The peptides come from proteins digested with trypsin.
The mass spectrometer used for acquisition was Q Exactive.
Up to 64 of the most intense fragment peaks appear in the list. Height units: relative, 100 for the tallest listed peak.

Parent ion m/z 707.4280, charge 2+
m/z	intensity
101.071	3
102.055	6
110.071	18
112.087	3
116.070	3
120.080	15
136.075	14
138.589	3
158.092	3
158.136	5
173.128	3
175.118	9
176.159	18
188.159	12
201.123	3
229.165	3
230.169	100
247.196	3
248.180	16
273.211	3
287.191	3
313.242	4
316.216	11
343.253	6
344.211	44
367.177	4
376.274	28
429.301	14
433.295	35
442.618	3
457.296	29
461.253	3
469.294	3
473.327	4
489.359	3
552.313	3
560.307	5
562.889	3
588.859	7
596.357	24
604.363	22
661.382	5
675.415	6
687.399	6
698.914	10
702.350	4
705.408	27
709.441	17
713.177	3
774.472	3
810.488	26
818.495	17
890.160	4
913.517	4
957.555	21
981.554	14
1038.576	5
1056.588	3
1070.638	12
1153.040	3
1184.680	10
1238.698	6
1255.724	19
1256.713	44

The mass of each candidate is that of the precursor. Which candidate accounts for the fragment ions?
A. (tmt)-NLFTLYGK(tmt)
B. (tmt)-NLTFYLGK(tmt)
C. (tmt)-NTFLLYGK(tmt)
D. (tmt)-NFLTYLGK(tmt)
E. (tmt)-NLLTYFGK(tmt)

A, which is (tmt)-NLFTLYGK(tmt).

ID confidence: very strong, 99%
Matched peaks: 376.27 y1; 433.30 y2; 596.36 y3; 709.44 y4; 810.49 y5; 957.56 y6; 1070.64 y7; 344.21 b1; 457.30 b2; 604.36 b3; 705.41 b4; 818.50 b5; 981.55 b6; 1038.58 b7; 687.40 b4-H2O; 316.22 a1; 429.30 a2; 698.91 p-NH3++; 120.08 imm F; 136.08 imm Y; 230.17 cleaved tag